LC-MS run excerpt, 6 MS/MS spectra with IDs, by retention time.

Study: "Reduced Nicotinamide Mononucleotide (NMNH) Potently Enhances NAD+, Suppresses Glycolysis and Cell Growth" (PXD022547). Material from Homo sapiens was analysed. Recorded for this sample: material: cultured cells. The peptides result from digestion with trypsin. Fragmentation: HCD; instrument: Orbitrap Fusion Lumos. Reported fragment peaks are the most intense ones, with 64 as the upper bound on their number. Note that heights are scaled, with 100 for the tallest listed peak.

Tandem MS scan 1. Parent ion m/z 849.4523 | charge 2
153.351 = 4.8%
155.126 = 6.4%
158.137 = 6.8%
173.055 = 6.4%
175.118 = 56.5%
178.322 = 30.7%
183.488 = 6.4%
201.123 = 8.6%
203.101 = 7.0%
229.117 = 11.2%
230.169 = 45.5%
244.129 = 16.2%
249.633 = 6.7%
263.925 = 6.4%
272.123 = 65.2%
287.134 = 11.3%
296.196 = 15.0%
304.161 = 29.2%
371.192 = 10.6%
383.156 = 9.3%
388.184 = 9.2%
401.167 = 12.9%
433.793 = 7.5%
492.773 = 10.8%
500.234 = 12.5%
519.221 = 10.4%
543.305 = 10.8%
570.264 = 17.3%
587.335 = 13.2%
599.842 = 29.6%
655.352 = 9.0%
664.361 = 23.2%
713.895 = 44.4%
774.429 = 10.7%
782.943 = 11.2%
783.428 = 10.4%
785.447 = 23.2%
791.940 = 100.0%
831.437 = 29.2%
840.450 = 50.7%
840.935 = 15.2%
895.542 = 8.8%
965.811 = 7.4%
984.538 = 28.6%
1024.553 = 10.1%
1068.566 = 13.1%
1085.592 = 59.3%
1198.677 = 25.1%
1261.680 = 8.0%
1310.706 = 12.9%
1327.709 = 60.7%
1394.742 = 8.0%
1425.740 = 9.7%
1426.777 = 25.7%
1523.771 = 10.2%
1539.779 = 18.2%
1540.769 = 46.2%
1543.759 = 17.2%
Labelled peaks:
ion	m/z
y1	175.118
y2	304.161
y4	570.264
y6	984.538
y6++	492.773
y7	1085.592
y7++	543.305
y8	1198.677
y8++	599.842
y9	1327.709
y9++	664.361
y10	1426.777
y10++	713.895
y12++	791.940
b2	173.055
b3	272.123
b4	371.192
b5	500.234
b11	1394.742
b12	1523.771
y2-NH3	287.134
y7-NH3	1068.566
y9-NH3	1310.706
y9-H2O++	655.352
y12-H2O++	782.943
y12-NH3++	783.428
a3	244.129
precursor-H2O++	840.450
precursor-NH3++	840.935
internal VE-CO	201.123
internal VE	229.117
tag ion	230.169
Proposed peptides:
1. DGVVEITGK[+229.1629]HEER 0.99
Calculated mass: 1696.8947 Da
Mass error: -2.7 ppm
Residues the ladder does not order: G8-K9, H10-E11

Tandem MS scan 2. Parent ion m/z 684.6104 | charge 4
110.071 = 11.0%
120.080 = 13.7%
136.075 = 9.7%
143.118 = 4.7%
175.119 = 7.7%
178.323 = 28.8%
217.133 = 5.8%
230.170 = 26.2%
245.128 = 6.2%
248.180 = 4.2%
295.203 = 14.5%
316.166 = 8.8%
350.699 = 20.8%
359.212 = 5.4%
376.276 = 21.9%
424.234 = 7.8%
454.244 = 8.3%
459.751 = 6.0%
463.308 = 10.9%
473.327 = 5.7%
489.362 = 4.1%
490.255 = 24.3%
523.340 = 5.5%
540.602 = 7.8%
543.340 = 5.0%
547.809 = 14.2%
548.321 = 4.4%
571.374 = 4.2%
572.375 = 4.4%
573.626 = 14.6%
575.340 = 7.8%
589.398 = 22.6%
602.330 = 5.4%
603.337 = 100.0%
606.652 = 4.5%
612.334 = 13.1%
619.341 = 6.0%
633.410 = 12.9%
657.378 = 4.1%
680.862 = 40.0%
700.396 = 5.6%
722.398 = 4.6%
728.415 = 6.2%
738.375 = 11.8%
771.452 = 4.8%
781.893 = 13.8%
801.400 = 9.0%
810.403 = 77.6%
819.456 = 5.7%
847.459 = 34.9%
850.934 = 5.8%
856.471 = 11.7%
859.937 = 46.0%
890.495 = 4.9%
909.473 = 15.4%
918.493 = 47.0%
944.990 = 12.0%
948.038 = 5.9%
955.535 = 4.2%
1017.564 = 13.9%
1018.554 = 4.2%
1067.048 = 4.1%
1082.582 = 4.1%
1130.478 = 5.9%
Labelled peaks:
ion	m/z
y1	175.119
y3	589.398
y3++	295.203
y7++	547.809
y8++	612.334
y9++	680.862
y9+++	454.244
y10++	738.375
y11++	781.893
y12++	810.403
y12+++	540.602
y13++	859.937
y13+++	573.626
y14++	909.473
y14+++	606.652
y15++	944.990
y17++	1067.048
b1	359.212
b2	490.255
b3	603.337
b4	700.396
b5	847.459
b6	918.493
b7	1017.564
y3-NH3	572.375
y12-H2O++	801.400
y13-H2O++	850.934
a3	575.340
a6	890.495
internal PF-CO	217.133
internal PF	245.128
internal PFA	316.166
imm H	110.071
imm F	120.080
imm Y	136.075
tag ion	230.170
Proposed peptides:
1. [+229.1629]-EMIPFAVVGSDHEYQVN[+0.9840]GK[+229.1629]R 0.98
Calculated mass: 2734.4154 Da
Mass error: -1.1 ppm
Residues the ladder does not order: Y14-N17, G18-K19

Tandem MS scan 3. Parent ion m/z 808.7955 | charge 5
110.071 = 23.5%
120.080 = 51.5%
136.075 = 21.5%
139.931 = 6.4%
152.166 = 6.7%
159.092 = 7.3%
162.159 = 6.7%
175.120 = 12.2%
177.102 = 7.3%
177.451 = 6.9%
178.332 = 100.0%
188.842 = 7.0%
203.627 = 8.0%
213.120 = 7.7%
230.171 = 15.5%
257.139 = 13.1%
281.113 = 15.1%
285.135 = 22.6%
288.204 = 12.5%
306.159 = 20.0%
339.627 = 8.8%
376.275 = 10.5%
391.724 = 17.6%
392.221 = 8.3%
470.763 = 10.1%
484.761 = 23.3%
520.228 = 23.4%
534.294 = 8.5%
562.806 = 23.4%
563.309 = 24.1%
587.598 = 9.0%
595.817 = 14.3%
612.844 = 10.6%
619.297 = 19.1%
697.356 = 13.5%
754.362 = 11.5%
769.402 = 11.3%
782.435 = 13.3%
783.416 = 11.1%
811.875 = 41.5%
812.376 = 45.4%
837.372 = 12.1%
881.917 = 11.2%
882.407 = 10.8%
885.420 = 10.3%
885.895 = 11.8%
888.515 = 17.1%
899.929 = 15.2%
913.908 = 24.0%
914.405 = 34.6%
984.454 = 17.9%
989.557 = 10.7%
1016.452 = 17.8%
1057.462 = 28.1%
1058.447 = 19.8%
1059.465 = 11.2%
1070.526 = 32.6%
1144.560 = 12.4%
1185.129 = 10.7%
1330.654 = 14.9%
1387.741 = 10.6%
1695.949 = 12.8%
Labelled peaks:
ion	m/z
y1	175.120
y4	520.228
y5	619.297
y7	837.372
y9	1057.462
b6	782.435
b6++	391.724
b7++	484.761
b8++	534.294
b9++	562.806
imm H	110.071
imm Y	136.075
imm W	159.092
tag ion	230.171
b9++ iso1	563.309
Proposed peptides:
1. [+229.1629]-GTHTGVWVGVSGSETSEALSRDPETLVGYSMVGC[+57.0215]QR isolated at M+1 0.90
Calculated mass: 4037.9414 Da
Residues the ladder does not order: G1-V6, V10-V27, G28-Y29, S30-M31, G33-Q35

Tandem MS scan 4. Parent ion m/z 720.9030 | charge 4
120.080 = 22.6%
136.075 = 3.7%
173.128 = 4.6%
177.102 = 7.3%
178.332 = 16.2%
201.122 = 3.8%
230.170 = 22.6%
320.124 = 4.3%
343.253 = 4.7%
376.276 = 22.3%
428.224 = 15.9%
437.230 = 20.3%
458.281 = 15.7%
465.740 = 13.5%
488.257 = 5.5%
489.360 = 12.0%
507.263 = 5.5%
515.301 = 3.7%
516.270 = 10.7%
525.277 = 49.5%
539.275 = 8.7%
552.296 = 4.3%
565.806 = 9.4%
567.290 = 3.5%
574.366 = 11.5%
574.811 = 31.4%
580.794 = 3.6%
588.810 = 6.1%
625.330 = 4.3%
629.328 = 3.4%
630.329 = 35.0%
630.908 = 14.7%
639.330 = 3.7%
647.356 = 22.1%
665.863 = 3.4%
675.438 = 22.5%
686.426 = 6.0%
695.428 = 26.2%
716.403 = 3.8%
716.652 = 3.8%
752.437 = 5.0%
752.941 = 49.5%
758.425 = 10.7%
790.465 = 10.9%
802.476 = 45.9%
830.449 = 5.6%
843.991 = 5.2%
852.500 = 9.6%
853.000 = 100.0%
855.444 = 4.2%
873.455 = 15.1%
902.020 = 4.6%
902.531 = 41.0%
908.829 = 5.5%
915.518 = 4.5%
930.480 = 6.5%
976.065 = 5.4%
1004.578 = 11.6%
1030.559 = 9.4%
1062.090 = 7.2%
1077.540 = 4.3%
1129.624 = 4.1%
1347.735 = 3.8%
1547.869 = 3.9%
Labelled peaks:
ion	m/z
y1	376.276
y2	489.360
y3	675.438
y4	790.465
y5++	574.366
y6++	630.908
y7++	695.428
y8++	752.941
y9++	802.476
y10++	853.000
y11++	902.531
y12++	976.065
y13++	1004.578
y14++	1062.090
b5	758.425
b6	873.455
b6++	437.230
b7	930.480
b7++	465.740
b8	1077.540
b8++	539.275
b9++	588.810
b10++	639.330
y7-H2O++	686.426
y10-H2O++	843.991
b6-H2O	855.444
b6-H2O++	428.224
b10-H2O++	630.329
a2	201.122
precursor-H2O++++	716.403
precursor-NH3++++	716.652
internal DGF	320.124
imm F	120.080
tag ion	230.170
Proposed peptides:
1. IDGDK[+229.1629]DGFVTVDELK[+229.1629]DWIK[+229.1629] 0.99
Calculated mass: 2879.5889 Da
Mass error: -2.1 ppm
Residues the ladder does not order: I1-K5

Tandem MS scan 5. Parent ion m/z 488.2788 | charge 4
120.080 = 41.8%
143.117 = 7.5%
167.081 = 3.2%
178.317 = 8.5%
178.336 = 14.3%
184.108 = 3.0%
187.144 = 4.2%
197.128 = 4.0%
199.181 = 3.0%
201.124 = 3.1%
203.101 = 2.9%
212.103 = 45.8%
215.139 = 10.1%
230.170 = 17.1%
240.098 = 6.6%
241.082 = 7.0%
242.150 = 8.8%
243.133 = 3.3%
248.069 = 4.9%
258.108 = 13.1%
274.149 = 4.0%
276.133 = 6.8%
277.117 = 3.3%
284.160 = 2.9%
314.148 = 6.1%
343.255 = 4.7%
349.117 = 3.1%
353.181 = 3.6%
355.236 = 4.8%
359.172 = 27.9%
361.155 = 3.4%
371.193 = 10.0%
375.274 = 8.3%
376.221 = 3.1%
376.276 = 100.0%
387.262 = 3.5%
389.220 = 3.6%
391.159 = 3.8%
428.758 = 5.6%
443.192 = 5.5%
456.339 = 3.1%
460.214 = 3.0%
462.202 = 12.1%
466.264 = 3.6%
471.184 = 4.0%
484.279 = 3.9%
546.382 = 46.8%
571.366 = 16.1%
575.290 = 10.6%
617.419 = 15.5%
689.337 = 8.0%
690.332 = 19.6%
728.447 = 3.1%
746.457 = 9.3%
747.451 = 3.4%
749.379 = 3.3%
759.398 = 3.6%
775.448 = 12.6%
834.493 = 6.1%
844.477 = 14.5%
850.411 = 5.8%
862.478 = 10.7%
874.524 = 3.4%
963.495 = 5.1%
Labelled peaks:
ion	m/z
y1	376.276
y3	546.382
y4	617.419
y5	746.457
y6	874.524
b2	215.139
b4	462.202
b5	575.290
b7	850.411
b8	963.495
y5-H2O	728.447
y6-H2O++	428.758
b2-H2O	197.128
b3-H2O	284.160
a2	187.144
internal QE-H2O	240.098
internal QL	242.150
internal SC[+57.0215]	248.069
internal QE	258.108
internal FQ	276.133
internal TSC[+57.0215]	349.117
internal LQE-H2O	353.181
internal QLL	355.236
internal SC[+57.0215]I	361.155
internal LQE	371.193
internal IFQ	389.220
internal LLQE	484.279
imm F	120.080
tag ion	230.170
Proposed peptides:
1. ITSC[+57.0215]IFQLLQEAGIK[+229.1629] 0.99
Calculated mass: 1949.0859 Da
Mass error: +0.1 ppm
Residues the ladder does not order: I1-T2, S3-C4, F6-Q7, G13-I14

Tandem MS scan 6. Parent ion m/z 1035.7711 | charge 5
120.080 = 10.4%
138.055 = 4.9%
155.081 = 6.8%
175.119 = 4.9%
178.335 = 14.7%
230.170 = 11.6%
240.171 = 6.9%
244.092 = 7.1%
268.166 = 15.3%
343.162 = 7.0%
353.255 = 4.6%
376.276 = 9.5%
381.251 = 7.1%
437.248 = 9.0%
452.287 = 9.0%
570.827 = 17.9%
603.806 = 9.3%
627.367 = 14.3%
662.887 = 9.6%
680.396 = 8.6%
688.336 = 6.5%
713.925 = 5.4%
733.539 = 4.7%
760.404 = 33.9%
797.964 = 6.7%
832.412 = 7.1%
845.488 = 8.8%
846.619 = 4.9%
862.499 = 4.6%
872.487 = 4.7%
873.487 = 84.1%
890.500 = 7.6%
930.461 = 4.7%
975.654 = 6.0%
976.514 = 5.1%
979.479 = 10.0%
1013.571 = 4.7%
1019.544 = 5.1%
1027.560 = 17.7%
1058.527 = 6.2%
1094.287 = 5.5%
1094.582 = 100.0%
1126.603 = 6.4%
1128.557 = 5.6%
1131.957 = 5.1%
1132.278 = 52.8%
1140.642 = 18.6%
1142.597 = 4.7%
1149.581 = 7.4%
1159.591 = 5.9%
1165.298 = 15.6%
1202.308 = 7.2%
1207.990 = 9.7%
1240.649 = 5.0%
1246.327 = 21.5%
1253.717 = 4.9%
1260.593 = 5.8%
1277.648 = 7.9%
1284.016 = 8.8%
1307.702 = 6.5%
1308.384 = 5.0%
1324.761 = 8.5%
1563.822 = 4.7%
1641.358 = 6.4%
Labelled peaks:
ion	m/z
y1	376.276
y2	733.539
y3	846.619
y4	975.654
y10++	862.499
y22++	1641.358
y22+++	1094.582
y23+++	1132.278
y24+++	1165.298
y25+++	1207.990
y26+++	1246.327
y27+++	1284.016
y28+++	1307.702
b5	760.404
b6	873.487
b8	1027.560
b9	1140.642
b10	1253.717
b11	1324.761
a6	845.488
internal PG	155.081
internal DQ	244.092
internal IPG	268.166
internal DQV	343.162
internal IPGL	381.251
internal PGLLA	452.287
imm F	120.080
tag ion	230.170
Proposed peptides:
1. [+229.1629]-TDLSNIPGLLAIDQVLPEESQK[+229.1629]AESQNTFEETELELK[+229.1629]K[+229.1629] isolated at M+1 0.90
Calculated mass: 5172.8105 Da
Residues the ladder does not order: T1-N5, P7-G8, P17-T28, F29-L34